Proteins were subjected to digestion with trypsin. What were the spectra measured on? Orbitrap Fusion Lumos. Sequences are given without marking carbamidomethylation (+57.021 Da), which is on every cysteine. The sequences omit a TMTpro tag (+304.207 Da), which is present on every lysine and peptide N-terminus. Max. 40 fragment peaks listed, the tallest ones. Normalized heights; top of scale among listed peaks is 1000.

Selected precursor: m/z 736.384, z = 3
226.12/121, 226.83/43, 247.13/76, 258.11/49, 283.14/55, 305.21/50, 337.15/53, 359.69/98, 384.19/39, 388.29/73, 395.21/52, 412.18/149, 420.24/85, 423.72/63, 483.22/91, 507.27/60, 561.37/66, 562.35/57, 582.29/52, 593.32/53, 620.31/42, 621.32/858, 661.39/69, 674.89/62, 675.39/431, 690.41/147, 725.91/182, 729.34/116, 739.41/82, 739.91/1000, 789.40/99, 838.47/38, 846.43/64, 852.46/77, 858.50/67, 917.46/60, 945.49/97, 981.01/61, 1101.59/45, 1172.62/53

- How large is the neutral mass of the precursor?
  M = (m/z − 1.00728) × 3 = 2206.130 Da.

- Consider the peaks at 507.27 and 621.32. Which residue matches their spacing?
  Difference 114.05, in line with asparagine (N) (residue mass 114.04).

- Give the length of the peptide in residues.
  16 residues in total.

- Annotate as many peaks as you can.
  226.12 = int PQ | 247.13 = y2+ | 258.11 = int GEA | 283.14 = int NPA | 305.21 = intact tag | 412.18 = int EPQG | 420.24 = b1+ | 483.22 = int PQGEA | 507.27 = b2+ | 561.37 = int GAK | 562.35 = int KE | 582.29 = int PQGEAV | 593.32 = a3+ | 621.32 = b3+ | 675.39 = b8++ | 690.41 = int GAKE | 729.34 = y7+ | 739.91 = b9++ | 789.40 = b5+ | 846.43 = b6+ | 852.46 = b11++ | 858.50 = int PAGAKE | 917.46 = b7+ | 945.49 = b13++ | 981.01 = b14++

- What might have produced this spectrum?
  DSNPAGAKEPQGEAVE [high]